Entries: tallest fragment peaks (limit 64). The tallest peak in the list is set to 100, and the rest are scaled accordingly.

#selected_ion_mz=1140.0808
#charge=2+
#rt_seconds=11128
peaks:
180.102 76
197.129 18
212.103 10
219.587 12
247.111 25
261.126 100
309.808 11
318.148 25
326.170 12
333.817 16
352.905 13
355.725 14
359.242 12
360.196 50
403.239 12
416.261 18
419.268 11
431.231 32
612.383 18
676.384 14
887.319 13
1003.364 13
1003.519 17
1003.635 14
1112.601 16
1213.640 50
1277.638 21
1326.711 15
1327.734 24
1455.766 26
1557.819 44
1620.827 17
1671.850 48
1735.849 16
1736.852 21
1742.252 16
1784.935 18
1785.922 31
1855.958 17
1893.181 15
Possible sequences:
#1 IM[+15.9949]VALDTEITEELEM[+15.9949]LGLAR (prob. 90%)
PTMs: oxidation on M2 and oxidation on M15; Formula: C97H167N23O35S2; Intensity explained: 58%; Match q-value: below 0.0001; Species: Chlorobaculum tepidum; Observed mass: 2278.147 Da; Residues the ladder does not order: I1-M2, T7-I9, T10-E14, M15-L16, L18-R20
Peaks accounted for:
b2-CH4SO: 197.129
b2: 261.126
internal M[+15.9949]VA: 318.148
y3: 359.242
b3: 360.196
a4: 403.239
y4: 416.261
b4: 431.231
y6-CH4SO: 612.383
y6: 676.384
y10-CH4SO: 1112.601
y11-CH4SO: 1213.640
y11: 1277.638
y13-CH4SO: 1455.766
y14: 1620.827
y15-CH4SO: 1671.850
y15: 1735.849
y15 13C: 1736.852
y16-CH4SO: 1784.935
y17-CH4SO: 1855.958

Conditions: Species: Chlorobaculum tepidum TLS. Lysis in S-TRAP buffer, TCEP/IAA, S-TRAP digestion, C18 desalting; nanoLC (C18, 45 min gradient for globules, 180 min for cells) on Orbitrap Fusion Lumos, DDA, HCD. Experimental condition: material: whole cell lysate; time: 40 hours post incubation. Proteins were proteolysed with trypsin. Fragmented by HCD.